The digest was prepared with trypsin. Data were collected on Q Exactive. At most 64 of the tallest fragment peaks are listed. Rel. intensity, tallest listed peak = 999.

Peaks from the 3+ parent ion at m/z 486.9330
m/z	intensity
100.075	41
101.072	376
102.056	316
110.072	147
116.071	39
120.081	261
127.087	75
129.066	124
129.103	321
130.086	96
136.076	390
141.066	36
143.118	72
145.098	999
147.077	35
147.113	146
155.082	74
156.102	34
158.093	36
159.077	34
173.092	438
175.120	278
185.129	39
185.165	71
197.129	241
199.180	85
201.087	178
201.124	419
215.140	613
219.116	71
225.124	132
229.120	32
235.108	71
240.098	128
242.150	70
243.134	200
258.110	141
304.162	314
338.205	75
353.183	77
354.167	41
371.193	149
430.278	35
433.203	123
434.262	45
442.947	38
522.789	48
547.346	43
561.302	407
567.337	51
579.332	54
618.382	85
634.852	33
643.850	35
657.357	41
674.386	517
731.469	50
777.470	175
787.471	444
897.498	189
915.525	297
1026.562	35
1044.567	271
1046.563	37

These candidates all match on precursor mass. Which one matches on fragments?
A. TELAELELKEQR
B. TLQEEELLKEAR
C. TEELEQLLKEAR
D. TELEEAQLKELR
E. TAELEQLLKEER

TAELEQLLKEER (E).

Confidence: 0.99
Identified fragments: 101.072 immonium Q | 102.056 immonium E | 145.098 a_2 | 155.082 b_2-18 | 158.093 y_1-17 | 173.092 b_2 | 175.120 y_1 | 201.087 AE internal | 240.098 EQ-18 internal | 242.150 QL internal | 258.110 EQ internal | 304.162 y_2 | 353.183 LEQ-18 internal | 371.193 LEQ internal | 433.203 y_3 | 522.789 y_8(2+) | 561.302 y_4 | 579.332 y_9(2+) | 634.852 y_10-18(2+) | 643.850 y_10(2+) | 657.357 y_5-17 | 674.386 y_5 | 787.471 y_6 | 915.525 y_7 | 1026.562 y_8-18 | 1044.567 y_8
Apparently also in the isolation window: ELLAITSVK [z=2] - 147.113 y_1 | 243.134 b_2 | 434.262 y_4 | 547.346 y_5 | 618.382 y_6 | 731.469 y_7